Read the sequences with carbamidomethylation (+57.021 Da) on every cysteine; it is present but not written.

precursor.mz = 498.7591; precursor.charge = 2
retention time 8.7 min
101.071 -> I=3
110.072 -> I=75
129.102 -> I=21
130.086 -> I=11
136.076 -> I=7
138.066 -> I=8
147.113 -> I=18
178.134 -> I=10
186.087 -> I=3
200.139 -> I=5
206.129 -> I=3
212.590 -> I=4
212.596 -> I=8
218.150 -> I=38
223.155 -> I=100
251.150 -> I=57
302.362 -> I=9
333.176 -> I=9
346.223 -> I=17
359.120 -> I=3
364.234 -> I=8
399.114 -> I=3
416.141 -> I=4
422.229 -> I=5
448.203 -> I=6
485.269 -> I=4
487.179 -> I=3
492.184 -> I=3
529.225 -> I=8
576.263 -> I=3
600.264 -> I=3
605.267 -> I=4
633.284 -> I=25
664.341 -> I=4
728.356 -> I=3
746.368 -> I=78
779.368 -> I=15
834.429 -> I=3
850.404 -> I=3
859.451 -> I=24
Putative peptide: HIIGQDDAK (confidence 99%)
Modified residues: none
Theoretical neutral mass: 995.5036 Da
Error: +0.0 ppm
Backbone bonds with an ion: 8 of 8
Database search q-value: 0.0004
Protein match: ATP-dependent protease ATPase subunit HslU (hslU, Q5ZXU0)
Residues the ladder does not order: none
Assignments: [(101.071, "Imm-Q"), (110.072, "Imm-H"), (129.102, "y1-H2O"), (130.086, "y1-NH3"), (147.113, "y1"), (186.087, "internal GQ"), (200.139, "y2-H2O"), (218.150, "y2"), (223.155, "a2"), (251.150, "b2"), (333.176, "y3"), (346.223, "b3-H2O"), (359.120, "internal QDD"), (364.234, "b3"), (416.141, "internal GQDD"), (448.203, "y4"), (576.263, "y5"), (633.284, "y6"), (664.341, "b6"), (728.356, "y7-H2O"), (746.368, "y7"), (779.368, "b7"), (850.404, "b8"), (859.451, "y8")]

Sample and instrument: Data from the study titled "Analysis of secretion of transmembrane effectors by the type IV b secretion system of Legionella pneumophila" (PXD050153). The sample comes from Legionella pneumophila. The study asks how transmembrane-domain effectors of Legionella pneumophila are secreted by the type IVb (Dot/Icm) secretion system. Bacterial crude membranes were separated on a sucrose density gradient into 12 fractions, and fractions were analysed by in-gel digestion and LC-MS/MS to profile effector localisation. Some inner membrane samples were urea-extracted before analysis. Proteolysis was carried out with trypsin. How were the spectra acquired? On Q Exactive, using HCD.